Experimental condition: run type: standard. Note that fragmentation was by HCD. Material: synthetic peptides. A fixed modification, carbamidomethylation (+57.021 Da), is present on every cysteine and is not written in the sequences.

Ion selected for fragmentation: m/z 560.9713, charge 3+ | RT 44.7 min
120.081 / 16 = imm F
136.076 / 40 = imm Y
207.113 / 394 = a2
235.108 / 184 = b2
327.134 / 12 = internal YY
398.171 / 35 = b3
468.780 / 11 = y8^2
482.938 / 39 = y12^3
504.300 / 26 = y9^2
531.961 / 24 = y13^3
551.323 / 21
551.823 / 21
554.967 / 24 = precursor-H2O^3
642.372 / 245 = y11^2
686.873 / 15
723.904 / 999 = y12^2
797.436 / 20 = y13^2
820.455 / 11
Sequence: SFYYLASFKVTNIK (confidence 90%)
PTMs: none; Formula: C82H121N17O21; Theoretical neutral mass: 1679.8923 Da; Error: -0.1 ppm; Cleavages seen: 5 of 13